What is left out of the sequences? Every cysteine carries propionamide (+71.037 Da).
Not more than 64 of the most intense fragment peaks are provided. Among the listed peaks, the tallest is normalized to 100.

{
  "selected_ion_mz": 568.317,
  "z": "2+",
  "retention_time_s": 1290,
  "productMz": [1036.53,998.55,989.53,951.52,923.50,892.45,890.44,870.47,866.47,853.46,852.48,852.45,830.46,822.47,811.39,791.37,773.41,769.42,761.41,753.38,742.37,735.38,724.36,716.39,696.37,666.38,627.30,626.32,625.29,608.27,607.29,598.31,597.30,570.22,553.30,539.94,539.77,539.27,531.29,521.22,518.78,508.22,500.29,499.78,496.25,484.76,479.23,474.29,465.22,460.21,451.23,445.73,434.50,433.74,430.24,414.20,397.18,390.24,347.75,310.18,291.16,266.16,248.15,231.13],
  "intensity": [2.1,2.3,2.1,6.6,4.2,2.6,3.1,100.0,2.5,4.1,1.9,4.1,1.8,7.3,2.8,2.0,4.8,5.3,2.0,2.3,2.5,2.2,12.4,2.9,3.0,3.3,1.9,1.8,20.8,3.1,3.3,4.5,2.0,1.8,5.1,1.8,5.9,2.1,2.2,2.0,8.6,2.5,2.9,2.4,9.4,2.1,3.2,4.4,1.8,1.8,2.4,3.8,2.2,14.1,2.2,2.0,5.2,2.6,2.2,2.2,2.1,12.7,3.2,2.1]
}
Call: HKPGGGQVEVK (99%)
Formula: C49H82N16O15 | Bonds covered: 8 of 10 | Species: Homo sapiens | Neutral mass: 1134.619 Da | Specificity: one end was not made by the enzyme | Order taken from the database: G5-Q7
Assignments:
y9	870.47
b2	266.16
PGGGQV internal	496.25
y8	773.41
y4	474.29
y9-18 M+1	853.46
y9-18	852.45
b9^2	445.73
b2-18	248.15
b9	890.44
y7	716.39
y10^2	499.78
y10	998.55
b10	989.53
b8	761.41
GQVE internal	414.20

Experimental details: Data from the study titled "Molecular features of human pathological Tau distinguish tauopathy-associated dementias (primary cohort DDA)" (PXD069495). Biological source: Homo sapiens. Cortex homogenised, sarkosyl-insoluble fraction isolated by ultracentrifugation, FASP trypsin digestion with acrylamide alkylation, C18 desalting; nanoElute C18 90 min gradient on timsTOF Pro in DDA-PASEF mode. Experimental condition: material: cerebral cortex; clinical group: Alzheimer disease; extract: sarkosyl-insoluble fraction. Digestion of the proteins employed trypsin. Instrument for these spectra: timsTOF Pro.